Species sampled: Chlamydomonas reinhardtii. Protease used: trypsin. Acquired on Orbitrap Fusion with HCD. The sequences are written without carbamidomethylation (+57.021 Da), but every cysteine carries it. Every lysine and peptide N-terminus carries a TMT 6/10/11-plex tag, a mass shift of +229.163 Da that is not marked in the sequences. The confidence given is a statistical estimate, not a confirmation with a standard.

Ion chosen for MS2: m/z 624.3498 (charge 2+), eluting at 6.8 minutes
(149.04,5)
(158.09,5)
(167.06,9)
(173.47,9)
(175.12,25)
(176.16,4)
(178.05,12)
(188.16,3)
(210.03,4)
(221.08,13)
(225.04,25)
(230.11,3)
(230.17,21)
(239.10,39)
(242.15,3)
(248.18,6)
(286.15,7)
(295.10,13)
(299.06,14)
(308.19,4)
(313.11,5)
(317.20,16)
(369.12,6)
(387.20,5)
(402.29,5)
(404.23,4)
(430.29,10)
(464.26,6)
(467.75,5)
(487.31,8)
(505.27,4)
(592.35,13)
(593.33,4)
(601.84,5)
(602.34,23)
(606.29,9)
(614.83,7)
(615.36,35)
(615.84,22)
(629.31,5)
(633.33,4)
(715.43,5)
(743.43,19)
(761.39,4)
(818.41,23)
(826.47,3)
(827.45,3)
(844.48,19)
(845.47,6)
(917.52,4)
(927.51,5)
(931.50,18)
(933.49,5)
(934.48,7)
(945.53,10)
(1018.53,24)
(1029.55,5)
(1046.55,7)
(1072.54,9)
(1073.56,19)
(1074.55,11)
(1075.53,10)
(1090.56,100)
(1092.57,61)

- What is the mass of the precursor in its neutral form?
  1246.685 Da, calculated as (m/z − 1.00728) × 2.

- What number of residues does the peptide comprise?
  9 residues.

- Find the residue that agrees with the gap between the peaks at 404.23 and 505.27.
  The two peaks differ by 101.04; this matches threonine (T), residue mass 101.05.

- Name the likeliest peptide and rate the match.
  SLGQQTTQR
Certainty: 99%

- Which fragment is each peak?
  y1-17 = 158.09, y1 = 175.12, cleaved tag = 230.17, y2-17 = 286.15, b1 = 317.20, y3-17 = 387.20, a2 = 402.29, y3 = 404.23, b2 = 430.29, b3 = 487.31, y4 = 505.27, b4 = 615.36, prec-17^2 = 615.84, y5 = 633.33, a5 = 715.43, b5 = 743.43, y6 = 761.39, y7 = 818.41, b6-18 = 826.47, b6-17 = 827.45, b6 = 844.48, b7-18 = 927.51, y8 = 931.50, b7 = 945.53, b8 = 1073.56

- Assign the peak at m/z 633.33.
  At m/z 633.33 the ion is y5, which denotes the last 5 residues (QTTQR), charge 1+.

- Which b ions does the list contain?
  b1, b2, b3, b4, b5, b6, b7 and b8.

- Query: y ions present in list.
  y1, y3, y4, y5, y6, y7 and y8.